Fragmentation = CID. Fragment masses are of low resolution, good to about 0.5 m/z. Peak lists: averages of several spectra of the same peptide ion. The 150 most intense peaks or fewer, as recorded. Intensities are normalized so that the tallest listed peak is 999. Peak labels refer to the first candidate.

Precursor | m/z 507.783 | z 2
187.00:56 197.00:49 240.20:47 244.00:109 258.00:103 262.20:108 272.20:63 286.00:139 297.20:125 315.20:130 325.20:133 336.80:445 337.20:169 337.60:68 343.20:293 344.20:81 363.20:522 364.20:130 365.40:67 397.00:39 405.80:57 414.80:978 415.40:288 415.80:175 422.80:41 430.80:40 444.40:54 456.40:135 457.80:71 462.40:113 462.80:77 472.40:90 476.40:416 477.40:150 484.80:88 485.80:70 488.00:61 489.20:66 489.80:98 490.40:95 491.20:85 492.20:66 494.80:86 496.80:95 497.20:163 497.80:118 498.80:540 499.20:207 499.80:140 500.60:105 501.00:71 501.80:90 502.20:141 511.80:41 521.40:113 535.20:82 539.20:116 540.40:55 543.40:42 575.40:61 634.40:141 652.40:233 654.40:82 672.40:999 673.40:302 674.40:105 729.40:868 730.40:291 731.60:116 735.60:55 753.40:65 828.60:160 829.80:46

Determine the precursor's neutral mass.
1013.551 Da, where the mass equals 2 times (m/z − 1.00728).

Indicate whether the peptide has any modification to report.
Nope.

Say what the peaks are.
y6 = 672.40; y8++ = 414.80; y7 = 729.40; p-H2O++ = 498.80; y3 = 363.20; y6++ = 336.80; y4 = 476.40; y6 M+1 = 673.40; b4 = 343.20; y7 M+1 = 730.40; b7 = 652.40; y8 = 828.60; y4 M+1 = 477.40; b7-H2O = 634.40; b4-H2O = 325.20; y3 M+1 = 364.20; a4 = 315.20; b6 = 539.20; y2 = 262.20; y9++ = 472.40; y6-H2O = 654.40; b8 = 753.40; y5 = 575.40; b2 = 187.00

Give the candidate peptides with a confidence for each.
ADVGPVITSR (secure, 99%)

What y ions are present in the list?
y2, y3, y4, y5, y6, y7, y8 and y9.

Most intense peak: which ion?
The peak at m/z 672.40 is the ion y6, which here means the last 6 residues (PVITSR), charge 1+.

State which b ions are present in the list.
b2, b4, b6, b7 and b8.